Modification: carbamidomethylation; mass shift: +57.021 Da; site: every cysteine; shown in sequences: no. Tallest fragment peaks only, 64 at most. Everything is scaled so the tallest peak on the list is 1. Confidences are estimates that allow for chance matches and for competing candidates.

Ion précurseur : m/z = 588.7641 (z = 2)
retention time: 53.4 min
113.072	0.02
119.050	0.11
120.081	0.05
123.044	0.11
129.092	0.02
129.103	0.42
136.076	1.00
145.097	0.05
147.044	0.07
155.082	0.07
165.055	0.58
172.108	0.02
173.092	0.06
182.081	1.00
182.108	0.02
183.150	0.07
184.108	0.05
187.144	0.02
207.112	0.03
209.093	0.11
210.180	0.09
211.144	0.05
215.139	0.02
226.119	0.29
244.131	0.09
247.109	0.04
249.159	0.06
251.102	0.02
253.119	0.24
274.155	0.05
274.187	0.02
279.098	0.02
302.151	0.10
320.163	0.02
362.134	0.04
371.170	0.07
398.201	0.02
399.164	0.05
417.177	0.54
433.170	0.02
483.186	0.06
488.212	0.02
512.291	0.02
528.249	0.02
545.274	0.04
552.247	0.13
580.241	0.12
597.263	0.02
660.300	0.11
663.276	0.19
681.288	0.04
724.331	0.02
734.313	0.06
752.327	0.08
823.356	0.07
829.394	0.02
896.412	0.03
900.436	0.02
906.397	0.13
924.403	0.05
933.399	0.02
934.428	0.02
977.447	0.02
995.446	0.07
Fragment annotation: 182.081 = y1+, 253.119 = y2+, 933.399 = y8+, 244.131 = b2+, 398.201 = b4+, 545.274 = b5+, 660.300 = b6+, 823.356 = b7+, 924.403 = b8+, 995.446 = b9+, 226.119 = b2-H2O+, 528.249 = b5-NH3+, 906.397 = b8-H2O+, 977.447 = b9-H2O+, 896.412 = a8+, 145.097 = internal TA-CO, 155.082 = internal PG, 173.092 = internal TA, 251.102 = internal DY-CO, 279.098 = internal DY, 302.151 = internal PGF, 417.177 = internal PGFD, 483.186 = internal GFDY, 580.241 = internal PGFDY, 681.288 = internal PGFDYT, 120.081 = Imm-F, 136.076 = Imm-Y
Putative IDs:
  DKPGFDYTAY (0.99)
Modified residues: none | Chemical formula: C55H73N11O18 | Cleavages seen: 7 of 9 | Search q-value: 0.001 | Taxon: Clostridioides difficile | Precursor neutral mass: 1175.514 Da | Residues the ladder does not order: D1-K2, P3-G4

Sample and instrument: The sample was taken from Clostridioides difficile 630. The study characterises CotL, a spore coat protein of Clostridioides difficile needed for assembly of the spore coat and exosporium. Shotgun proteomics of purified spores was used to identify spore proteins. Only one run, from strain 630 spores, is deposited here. Proteins were cut into peptides with trypsin. How were the spectra acquired? On Q Exactive HF, using HCD.